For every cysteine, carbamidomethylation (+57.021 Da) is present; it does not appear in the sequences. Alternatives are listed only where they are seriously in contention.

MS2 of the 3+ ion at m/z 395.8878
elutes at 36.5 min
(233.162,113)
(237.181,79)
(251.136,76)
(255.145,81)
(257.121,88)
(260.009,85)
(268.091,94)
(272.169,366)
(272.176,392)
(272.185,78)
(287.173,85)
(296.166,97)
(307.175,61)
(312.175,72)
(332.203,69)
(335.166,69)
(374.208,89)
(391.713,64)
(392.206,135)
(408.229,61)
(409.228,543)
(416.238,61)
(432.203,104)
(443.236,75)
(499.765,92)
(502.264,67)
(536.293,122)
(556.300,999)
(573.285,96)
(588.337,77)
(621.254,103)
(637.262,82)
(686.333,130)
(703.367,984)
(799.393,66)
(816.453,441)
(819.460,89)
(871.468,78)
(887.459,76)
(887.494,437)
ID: IGQALFFHPR - confident, 99%
Formula: C57H84N16O12; Calculated monoisotopic mass: 1184.6455 Da; Share of listed intensity explained: 63%; Bonds covered: 6 of 9; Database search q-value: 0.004; Source protein: Anti-anti sigma factor/receiver protein PhyR (phyR, A0A0H3CBZ6); Protein positions: 251-260; Species: Caulobacter vibrioides; Neutral mass: 1184.642 Da; Peptide ends: one end was not made by the enzyme
Fragment matches: 272.169 [y2], 409.228 [y3], 556.300 [y4], 703.367 [y5], 816.453 [y6], 887.494 [y7], 255.145 [y2-NH3], 392.206 [y3-NH3], 686.333 [y5-NH3], 499.765 [y8-NH3²⁺], 408.229 [internal LFF], 432.203 [internal FFH]

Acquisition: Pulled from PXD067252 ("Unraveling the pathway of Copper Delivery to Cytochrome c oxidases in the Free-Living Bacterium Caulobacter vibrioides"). Organism: Caulobacter vibrioides NA1000. Sample conditions: strain: NA1000; material: whole cells. Protein digestion was performed with trypsin. Instrument of acquisition: timsTOF Pro.